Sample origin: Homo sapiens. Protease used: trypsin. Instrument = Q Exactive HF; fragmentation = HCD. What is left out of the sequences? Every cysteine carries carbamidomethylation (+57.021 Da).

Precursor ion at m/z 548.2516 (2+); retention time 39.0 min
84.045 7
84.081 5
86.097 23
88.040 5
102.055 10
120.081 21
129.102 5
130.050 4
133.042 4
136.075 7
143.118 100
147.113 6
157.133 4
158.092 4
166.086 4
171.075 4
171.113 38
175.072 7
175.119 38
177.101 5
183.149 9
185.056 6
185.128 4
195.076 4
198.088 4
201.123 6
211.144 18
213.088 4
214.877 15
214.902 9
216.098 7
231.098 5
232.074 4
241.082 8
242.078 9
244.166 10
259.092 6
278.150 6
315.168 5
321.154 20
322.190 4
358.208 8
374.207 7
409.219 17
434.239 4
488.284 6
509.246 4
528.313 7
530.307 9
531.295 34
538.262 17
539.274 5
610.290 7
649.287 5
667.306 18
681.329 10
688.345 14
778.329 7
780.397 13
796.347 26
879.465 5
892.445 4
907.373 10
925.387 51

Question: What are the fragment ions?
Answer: 166.086 (y1 +F), 322.190 (y2 +R), 409.219 (y3 +S), 538.262 (y4 +E), 667.306 (y5 +E), 796.347 (y6 +E), 925.387 (y7 +E), 171.113 (b2 +AV), 649.287 (y5-H2O), 778.329 (y6-H2O), 907.373 (y7-H2O), 143.118 (a2), 231.098 (int EE-CO), 241.082 (int EE-H2O), 259.092 (int EE), 84.045 (imm E-H2O), 102.055 (imm E), 120.081 (imm F)

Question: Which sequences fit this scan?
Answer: AVEEEESRF
Match confidence: confident, 99%

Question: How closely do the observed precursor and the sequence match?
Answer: The error is +0.6 ppm relative to the theoretical m/z of 548.2513.

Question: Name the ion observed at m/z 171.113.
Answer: Identity of m/z 171.113: b2 - the first 2 residues (AV), charge 1+.

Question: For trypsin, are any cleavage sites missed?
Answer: 1, after R8.